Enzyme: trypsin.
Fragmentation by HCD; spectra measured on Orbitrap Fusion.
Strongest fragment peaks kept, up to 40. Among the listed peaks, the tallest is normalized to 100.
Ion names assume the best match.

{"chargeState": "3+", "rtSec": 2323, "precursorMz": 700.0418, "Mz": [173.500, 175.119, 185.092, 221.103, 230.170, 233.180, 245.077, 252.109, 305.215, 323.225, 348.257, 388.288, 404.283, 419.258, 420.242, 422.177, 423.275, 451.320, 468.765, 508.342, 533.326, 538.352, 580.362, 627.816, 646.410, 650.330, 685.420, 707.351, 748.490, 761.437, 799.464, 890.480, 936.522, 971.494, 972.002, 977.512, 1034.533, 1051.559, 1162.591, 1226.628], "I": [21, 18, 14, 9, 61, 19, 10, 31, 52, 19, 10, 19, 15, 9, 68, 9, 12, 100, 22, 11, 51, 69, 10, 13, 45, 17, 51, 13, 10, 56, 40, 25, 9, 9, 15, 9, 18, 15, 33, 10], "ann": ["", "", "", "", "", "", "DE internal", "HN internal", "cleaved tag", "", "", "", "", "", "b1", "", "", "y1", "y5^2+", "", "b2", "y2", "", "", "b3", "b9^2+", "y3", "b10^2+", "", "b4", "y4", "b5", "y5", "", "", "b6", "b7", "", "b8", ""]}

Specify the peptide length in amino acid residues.
13 residues.

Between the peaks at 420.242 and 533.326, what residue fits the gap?
The gap amounts to 113.084; the matching residue is leucine or isoleucine (L/I) at residue mass 113.084.

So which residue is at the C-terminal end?
Lysine, symbol K.

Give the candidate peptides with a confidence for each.
[TMTpro]-DIIDESGQHNFSK[TMTpro]
Assignment confidence: secure, 99%
Other candidates: nothing close

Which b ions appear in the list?
b1, b2, b3, b4, b5, b6, b7, b8, b9 and b10.

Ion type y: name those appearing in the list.
y1, y2, y3, y4 and y5.

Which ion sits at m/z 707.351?
What appears at m/z 707.351 is b10^2+, namely the first 10 residues (DIIDESGQHN), charge 2+.

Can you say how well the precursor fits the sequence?
That is an error of +2.3 ppm, since the calculated m/z is 700.0402.